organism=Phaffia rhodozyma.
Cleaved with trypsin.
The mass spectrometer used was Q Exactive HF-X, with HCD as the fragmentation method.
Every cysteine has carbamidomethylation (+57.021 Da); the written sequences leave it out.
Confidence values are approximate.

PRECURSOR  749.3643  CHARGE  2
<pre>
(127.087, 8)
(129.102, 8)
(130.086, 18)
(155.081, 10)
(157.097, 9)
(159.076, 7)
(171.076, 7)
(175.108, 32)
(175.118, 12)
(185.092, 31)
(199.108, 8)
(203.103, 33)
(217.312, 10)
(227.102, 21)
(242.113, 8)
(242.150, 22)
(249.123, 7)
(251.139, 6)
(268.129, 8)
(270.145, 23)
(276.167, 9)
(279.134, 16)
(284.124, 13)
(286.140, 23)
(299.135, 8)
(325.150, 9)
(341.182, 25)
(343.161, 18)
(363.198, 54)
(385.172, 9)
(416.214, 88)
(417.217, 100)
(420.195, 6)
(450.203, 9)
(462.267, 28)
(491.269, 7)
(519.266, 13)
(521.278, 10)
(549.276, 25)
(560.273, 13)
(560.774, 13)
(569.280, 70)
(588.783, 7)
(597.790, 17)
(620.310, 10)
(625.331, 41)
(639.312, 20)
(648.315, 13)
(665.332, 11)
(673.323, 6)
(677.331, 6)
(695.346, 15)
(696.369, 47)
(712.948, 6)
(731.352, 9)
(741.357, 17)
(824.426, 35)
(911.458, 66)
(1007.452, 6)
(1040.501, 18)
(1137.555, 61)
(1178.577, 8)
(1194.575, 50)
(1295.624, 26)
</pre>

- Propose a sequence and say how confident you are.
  {"TTTGPESQAYVSTR": "99%"}

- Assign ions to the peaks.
  175.118,y1
276.167,y2
363.198,y3
462.267,y4
625.331,y5
696.369,y6
824.426,y7
911.458,y8
1040.501,y9
1137.555,y10
569.280,y10++
1194.575,y11
597.790,y11++
1295.624,y12
648.315,y12++
203.103,b2
560.273,y10-H2O++
588.783,y11-H2O++
639.312,y12-H2O++
185.092,b2-H2O
286.140,b3-H2O
343.161,b4-H2O
175.108,a2
127.087,internal GP-CO
155.081,internal GP
159.076,internal TG
199.108,internal PE-CO
227.102,internal PE
284.124,internal GPE
385.172,internal TGPE
560.774,y10-H2O++ M+1

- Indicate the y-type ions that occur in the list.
  y1, y2, y3, y4, y5, y6, y7, y8, y9, y10, y11 and y12.

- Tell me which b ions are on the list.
  b2.